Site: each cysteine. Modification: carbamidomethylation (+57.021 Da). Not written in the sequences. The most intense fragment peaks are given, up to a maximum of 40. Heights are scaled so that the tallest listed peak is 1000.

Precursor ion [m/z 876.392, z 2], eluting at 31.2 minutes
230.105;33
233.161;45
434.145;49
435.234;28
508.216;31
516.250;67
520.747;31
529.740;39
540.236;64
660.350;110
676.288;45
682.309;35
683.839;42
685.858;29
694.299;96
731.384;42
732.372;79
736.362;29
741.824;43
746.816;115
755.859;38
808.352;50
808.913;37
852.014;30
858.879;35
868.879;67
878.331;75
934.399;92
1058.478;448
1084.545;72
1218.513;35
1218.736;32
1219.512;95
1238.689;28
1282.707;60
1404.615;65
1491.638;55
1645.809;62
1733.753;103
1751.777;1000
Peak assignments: {"a2": 233.161, "internal SWC": 434.145, "y3": 435.234, "y9-H2O 2+": 520.747, "y9 2+": 529.740, "y5": 660.350, "b5-H2O": 676.288, "b5": 694.299, "y6": 731.384, "y9": 1058.478, "y10": 1218.513, "y11": 1404.615, "y12": 1491.638, "precursor": 1751.777}
Assignment: FISWCPDDAPQYPR
Certainty: confident
Modified residues: only the fixed ones; Molecular formula: C80H110N20O23S; Source protein: Cofilin (PDIGIT_LOCUS6735, A0A9W4UET0); Residues: 227-240; Taxon: Periconia digitata; Neutral mass: 1750.769 Da; Specificity: one end was not made by the enzyme

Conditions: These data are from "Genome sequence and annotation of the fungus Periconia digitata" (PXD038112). Species sampled: Periconia digitata. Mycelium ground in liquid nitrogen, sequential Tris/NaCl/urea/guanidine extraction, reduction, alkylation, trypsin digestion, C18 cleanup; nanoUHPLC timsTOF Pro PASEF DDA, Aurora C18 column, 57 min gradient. Conditions of this sample: strain: Y3 (CNCM I-4278); material: mycelium. Digestion was done with trypsin. The mass spectrometer used for acquisition was timsTOF Pro.